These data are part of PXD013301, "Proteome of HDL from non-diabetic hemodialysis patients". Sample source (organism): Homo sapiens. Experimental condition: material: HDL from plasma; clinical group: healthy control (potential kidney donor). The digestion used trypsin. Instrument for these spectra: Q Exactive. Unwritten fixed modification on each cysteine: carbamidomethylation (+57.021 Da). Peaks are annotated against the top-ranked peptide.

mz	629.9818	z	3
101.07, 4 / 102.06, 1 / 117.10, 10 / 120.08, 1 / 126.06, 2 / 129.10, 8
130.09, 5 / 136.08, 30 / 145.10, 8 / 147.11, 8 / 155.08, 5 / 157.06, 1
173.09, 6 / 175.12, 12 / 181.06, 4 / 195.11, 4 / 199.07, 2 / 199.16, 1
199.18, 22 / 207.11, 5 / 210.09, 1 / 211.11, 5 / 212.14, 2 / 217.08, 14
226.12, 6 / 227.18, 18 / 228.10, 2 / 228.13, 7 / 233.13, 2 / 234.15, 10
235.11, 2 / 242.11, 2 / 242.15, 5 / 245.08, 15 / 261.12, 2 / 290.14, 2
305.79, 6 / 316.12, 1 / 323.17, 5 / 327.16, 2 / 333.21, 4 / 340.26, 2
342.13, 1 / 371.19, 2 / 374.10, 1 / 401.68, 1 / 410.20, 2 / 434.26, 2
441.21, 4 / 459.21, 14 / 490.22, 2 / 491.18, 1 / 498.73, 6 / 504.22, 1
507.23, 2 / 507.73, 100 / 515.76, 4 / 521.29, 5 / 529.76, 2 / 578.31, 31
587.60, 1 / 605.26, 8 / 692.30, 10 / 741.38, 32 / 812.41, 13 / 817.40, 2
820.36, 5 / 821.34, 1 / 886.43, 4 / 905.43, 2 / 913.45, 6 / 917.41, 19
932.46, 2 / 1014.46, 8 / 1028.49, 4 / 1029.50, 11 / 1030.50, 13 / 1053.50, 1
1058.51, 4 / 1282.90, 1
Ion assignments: 101.07 = immonium Q, 129.10 = y1-H2O, 130.09 = y1-NH3, 136.08 = immonium Y, 147.11 = y1, 199.18 = a2, 227.18 = b2, 234.15 = y2, 333.21 = y3, 340.26 = b3, 371.19 = y7++, 434.26 = y4, 521.29 = y5, 578.31 = y6, 741.38 = y7, 812.41 = y8, 886.43 = b8-H2O, 1058.51 = b10-H2O
Hits:
1. LLLQM[Oxidation]DSSATAYGSTVSK	0.99
Modified residues: oxidation on M5
Precursor mass error: -3.2 ppm
Matched intensity: 35%
Bond coverage: 10 of 17
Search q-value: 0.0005
Protein: Apolipoprotein B-100 (APOB, P04114)
Protein positions: 1146-1163
Order not shown by the fragments: Q4-T10